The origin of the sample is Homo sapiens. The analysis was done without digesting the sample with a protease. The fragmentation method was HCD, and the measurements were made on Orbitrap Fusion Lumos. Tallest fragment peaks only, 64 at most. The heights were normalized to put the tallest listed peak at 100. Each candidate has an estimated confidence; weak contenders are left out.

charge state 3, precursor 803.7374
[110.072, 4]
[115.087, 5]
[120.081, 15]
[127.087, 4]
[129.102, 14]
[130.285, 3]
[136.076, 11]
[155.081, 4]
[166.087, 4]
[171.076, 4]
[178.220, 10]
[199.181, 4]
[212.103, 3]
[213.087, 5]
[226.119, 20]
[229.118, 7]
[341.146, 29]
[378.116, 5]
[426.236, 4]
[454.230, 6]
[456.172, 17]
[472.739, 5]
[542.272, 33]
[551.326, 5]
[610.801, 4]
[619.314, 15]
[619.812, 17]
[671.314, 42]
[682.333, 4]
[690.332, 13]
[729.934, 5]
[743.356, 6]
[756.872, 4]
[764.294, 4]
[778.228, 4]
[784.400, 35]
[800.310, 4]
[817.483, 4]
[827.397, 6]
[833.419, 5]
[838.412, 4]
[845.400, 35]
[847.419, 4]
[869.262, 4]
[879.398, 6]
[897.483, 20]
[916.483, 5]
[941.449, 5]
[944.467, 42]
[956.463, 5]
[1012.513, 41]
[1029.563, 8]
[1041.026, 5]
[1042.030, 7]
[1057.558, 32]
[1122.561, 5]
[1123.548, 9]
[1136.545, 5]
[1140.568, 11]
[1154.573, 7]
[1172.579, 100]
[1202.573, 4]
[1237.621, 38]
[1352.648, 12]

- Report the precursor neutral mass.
  From (m/z − 1.00728) × 3 we get 2408.190 Da.

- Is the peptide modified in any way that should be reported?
  No reportable modification.

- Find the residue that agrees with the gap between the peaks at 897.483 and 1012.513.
  The separation is 115.030, consistent with aspartate (D) at residue mass 115.027.

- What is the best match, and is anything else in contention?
  ESIRETEVIDPQDLLEGRYF, 99%

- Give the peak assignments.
  y1 at 166.09, y4 at 542.27, y5 at 671.31, y6 at 784.40, y7 at 897.48, y8 at 1012.51, y9 at 1140.57, y10 at 1237.62, y10(2+) at 619.31, y11 at 1352.65, y14(2+) at 847.42, b7 at 845.40, b8 at 944.47, b8(2+) at 472.74, b9 at 1057.56, b10 at 1172.58, b18(2+) at 1041.03, b19(2+) at 1122.56, y9-NH3 at 1123.55, y10-NH3(2+) at 610.80, y14-H2O(2+) at 838.41, b7-H2O at 827.40, b10-H2O at 1154.57, a9 at 1029.56, int DP at 213.09, int PQ at 226.12, int EV at 229.12, int DPQ at 341.15, int IDPQ at 454.23, int DPQD at 456.17, imm F at 120.08, imm Y at 136.08, y10(2+)+i at 619.81

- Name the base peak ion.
  mz=1172.579; ion=b10; description=the first 10 residues (ESIRETEVID), charge 1+

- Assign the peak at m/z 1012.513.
  The m/z 1012.513 peak is y8, meaning the last 8 residues (DLLEGRYF), charge 1+.

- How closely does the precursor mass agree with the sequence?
  Calculated m/z 803.7359 implies an error of +1.8 ppm.